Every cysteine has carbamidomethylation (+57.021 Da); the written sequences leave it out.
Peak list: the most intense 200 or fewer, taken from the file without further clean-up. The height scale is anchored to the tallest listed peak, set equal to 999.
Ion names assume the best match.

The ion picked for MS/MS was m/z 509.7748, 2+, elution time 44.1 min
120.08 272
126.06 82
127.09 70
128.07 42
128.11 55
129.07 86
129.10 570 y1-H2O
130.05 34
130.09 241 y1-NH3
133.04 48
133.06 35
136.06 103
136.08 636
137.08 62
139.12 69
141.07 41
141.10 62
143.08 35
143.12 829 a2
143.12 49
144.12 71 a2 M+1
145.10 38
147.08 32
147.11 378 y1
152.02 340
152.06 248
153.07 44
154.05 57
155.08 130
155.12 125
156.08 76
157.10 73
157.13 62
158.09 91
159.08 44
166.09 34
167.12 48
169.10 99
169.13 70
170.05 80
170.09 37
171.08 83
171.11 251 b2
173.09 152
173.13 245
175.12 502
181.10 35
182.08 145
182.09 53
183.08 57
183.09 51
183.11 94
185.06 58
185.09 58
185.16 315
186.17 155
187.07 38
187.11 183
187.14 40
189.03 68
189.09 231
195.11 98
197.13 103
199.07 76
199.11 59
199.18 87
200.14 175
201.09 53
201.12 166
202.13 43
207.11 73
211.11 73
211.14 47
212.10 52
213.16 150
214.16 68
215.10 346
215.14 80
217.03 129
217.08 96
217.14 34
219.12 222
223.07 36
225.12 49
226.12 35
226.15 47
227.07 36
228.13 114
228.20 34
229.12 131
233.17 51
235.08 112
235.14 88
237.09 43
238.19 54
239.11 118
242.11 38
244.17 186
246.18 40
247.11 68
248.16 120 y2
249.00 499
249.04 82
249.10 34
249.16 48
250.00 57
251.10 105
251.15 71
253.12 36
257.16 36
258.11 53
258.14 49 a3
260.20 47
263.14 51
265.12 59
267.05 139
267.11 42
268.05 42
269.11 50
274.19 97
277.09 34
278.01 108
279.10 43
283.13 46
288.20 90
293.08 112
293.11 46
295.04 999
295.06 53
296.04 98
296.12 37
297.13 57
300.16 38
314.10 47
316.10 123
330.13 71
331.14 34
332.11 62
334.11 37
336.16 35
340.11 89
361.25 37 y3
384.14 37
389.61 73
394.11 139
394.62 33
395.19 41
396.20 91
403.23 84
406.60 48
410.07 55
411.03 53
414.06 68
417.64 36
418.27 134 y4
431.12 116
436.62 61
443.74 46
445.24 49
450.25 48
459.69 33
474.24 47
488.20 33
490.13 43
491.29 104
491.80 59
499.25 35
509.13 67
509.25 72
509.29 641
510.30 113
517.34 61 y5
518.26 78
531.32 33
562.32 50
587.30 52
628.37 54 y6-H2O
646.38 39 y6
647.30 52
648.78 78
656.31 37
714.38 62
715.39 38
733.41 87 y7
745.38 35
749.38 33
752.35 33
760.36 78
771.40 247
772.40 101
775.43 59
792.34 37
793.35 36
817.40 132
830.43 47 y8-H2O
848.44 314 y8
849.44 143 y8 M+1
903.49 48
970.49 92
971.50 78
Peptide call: AVDSEVGLTK
Match confidence: 85%
PTMs: none | Chemical formula: C43H75N11O17 | Share of listed intensity explained: 17% | Bond coverage: 8 of 9 | Protein: STE20-like serine/threonine-protein kinase (SLK, Q9H2G2) | Protein positions: 515-524 | Measured neutral mass: 1017.535 Da | Specificity: one end was not made by the enzyme

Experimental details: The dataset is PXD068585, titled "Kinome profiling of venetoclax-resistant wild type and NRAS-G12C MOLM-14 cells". Origin (species): Homo sapiens. The sample: strain: MOLM-14; material: cells; genotype: NRAS G12C; extract: multiplexed kinase inhibitor bead enrichment. The protein sample was treated with trypsin for digestion. Peptides were fragmented with HCD and the spectra were recorded on Q Exactive HF.